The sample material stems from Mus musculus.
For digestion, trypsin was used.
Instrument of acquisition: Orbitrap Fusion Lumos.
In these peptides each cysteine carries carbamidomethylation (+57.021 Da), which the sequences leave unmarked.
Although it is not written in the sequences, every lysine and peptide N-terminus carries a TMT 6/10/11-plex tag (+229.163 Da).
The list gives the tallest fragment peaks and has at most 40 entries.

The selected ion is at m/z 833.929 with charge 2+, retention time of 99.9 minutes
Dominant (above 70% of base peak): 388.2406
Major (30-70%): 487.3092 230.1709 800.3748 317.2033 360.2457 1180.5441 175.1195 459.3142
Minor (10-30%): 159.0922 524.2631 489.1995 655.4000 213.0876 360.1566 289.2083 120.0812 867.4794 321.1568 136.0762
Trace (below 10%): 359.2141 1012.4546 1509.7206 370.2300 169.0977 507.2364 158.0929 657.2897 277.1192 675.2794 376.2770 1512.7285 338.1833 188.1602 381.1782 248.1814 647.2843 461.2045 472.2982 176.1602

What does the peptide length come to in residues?
It contains 12 residues.

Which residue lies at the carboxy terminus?
The residue is arginine (R).

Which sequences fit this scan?
SAVPAPDFEWYR - confident, 99%

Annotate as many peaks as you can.
m/z 120.0812: Imm-F
m/z 136.0762: Imm-Y
m/z 158.0929: y1-17
m/z 159.0922: Imm-W
m/z 169.0977: int(PA)
m/z 175.1195: y1
m/z 213.0876: int(PD)
m/z 230.1709: whole tag
m/z 277.1192: int(FE)
m/z 289.2083: a1
m/z 317.2033: b1
m/z 321.1568: y2-17
m/z 338.1833: y2
m/z 360.1566: int(PDF)
m/z 360.2457: a2
m/z 370.2300: b2-18
m/z 381.1782: int(PAPD)
m/z 388.2406: b2
m/z 459.3142: a3
m/z 487.3092: b3
m/z 489.1995: int(PDFE)
m/z 507.2364: y3-17
m/z 524.2631: y3
m/z 655.4000: b5
m/z 657.2897: int(PAPDFE)
m/z 675.2794: int(PDFEW)
m/z 800.3748: y5
m/z 867.4794: b7
m/z 1012.4546: y7
m/z 1180.5441: y9

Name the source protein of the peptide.
Limbic system-associated membrane protein (Lsamp, Q8BLK3), residues 242 to 253.